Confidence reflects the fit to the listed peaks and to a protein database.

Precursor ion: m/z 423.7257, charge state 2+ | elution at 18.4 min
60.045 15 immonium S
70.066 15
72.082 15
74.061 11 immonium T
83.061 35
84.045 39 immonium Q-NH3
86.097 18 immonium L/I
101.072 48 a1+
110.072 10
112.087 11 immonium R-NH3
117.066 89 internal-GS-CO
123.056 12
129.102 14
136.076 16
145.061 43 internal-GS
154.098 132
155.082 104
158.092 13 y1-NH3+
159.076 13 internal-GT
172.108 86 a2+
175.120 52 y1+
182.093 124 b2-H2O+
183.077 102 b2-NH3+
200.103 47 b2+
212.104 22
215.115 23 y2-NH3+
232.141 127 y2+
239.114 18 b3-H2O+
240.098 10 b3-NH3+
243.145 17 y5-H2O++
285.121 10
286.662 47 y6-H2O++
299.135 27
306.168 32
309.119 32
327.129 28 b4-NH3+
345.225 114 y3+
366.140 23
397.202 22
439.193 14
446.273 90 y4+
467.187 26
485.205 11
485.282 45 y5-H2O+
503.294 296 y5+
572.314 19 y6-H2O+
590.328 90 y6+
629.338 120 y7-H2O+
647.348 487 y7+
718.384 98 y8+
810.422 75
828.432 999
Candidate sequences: {"QAGSGTIGR": "99%"}
Calculated mass: 845.4355 Da; Matched intensity: 59%; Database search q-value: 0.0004; From protein: ATP-binding cassette sub-family D member 1 (ABCD1, P33897); Taxon: Homo sapiens; Observed mass: 845.437 Da; Order not shown by the fragments: none

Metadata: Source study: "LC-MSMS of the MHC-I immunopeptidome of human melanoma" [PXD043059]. The sample analysed here came from Homo sapiens. Experimental condition: extract: MHC class I immunoprecipitated peptides. No digest: the peptides were measured without adding a protease. The instrument in this experiment was orbitrap.